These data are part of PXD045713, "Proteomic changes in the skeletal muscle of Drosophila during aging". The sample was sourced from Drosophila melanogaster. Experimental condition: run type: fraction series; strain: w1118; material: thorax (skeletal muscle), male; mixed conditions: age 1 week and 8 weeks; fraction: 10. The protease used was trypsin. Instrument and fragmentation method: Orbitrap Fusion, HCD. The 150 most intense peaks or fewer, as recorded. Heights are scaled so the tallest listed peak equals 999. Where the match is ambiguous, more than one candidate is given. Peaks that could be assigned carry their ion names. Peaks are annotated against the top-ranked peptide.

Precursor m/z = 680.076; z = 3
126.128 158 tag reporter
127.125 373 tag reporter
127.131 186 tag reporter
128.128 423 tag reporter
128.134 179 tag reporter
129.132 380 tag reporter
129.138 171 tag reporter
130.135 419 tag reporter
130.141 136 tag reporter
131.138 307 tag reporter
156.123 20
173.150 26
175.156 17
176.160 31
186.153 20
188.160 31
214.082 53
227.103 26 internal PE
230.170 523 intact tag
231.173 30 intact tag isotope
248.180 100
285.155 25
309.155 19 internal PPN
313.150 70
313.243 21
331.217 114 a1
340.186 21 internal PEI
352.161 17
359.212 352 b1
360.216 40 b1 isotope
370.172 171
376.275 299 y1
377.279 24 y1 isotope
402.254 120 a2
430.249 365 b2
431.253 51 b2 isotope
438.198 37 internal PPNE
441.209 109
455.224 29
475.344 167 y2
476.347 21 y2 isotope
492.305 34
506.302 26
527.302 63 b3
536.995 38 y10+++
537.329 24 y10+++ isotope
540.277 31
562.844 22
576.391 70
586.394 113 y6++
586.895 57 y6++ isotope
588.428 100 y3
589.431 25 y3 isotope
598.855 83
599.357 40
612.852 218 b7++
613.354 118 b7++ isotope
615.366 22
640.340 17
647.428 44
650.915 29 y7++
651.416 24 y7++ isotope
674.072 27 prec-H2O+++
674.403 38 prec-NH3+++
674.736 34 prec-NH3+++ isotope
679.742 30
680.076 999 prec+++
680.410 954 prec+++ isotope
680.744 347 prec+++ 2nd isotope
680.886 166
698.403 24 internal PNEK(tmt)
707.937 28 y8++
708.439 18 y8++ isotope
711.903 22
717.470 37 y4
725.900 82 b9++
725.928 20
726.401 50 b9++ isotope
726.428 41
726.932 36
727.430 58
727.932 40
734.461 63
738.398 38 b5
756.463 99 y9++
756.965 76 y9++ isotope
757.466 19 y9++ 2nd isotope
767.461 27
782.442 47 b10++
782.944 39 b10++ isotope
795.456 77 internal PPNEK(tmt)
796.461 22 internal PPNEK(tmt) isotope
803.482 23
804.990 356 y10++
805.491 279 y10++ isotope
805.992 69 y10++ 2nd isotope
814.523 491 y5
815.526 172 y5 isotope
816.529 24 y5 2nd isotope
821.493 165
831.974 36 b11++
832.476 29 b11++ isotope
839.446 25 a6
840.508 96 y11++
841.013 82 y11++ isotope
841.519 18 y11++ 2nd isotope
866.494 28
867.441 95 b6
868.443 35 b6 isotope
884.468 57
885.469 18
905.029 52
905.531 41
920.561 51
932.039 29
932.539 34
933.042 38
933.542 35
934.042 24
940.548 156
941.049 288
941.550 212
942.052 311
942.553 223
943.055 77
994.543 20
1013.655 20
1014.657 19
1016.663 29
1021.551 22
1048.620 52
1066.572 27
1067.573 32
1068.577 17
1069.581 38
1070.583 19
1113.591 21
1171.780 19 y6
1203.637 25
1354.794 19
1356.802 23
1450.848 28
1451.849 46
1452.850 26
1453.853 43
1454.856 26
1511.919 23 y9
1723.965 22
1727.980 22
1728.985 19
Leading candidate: (tmt)-EAPPNEK(tmt)PEIVK(tmt)
How sure: 99%
Mods: a TMT 6/10/11-plex tag on the N-terminus, a TMT 6/10/11-plex tag on K7 and a TMT 6/10/11-plex tag on K12; Matched intensity: 72%; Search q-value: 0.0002; Source protein: 40S ribosomal protein S15 (RpS15, Q7JZW2); Position in protein: 69-80; Measured neutral mass: 2037.206 Da; Residues whose order the peaks leave open: none